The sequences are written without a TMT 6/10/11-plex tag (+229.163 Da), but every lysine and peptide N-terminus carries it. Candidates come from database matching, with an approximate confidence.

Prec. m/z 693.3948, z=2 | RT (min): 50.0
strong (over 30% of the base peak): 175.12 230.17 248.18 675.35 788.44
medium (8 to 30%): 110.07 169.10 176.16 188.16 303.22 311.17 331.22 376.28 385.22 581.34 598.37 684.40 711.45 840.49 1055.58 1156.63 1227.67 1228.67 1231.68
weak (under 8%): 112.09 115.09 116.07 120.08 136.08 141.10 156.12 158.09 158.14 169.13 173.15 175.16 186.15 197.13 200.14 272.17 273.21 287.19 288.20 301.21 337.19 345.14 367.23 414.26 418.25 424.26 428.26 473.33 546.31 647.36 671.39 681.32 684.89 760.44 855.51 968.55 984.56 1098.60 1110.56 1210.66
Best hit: TSQEIPVNIR (prob. 99%)
Formula: C57[13C]4H105N16[15N]O19
Theoretical neutral mass: 1384.7877 Da
Intensity explained: 53%
Bonds covered: 8 of 9
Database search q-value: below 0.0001
Organism: Equus caballus
Precursor neutral mass: 1384.775 Da
Peak identities: 175.12 is y(1), 288.20 is y(2), 598.37 is y(5), 711.45 is y(6), 840.49 is y(7), 968.55 is y(8), 1055.58 is y(9), 331.22 is b(1), 418.25 is b(2), 546.31 is b(3), 675.35 is b(4), 788.44 is b(5), 984.56 is b(7), 1098.60 is b(8), 158.09 is y(1)-NH3, 385.22 is y(3)-NH3, 581.34 is y(5)-NH3, 303.22 is a(1), 647.36 is a(4), 760.44 is a(5), 684.40 is parent-H2O(2+), 684.89 is parent-NH3(2+), 311.17 is int. PVN, 345.14 is int. SQE, 424.26 is int. IPVN, 112.09 is immonium R-NH3, 230.17 is whole tag

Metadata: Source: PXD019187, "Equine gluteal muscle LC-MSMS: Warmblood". Species of origin: Equus caballus. Digestion of the proteins employed trypsin. Spectrometer: Q Exactive HF.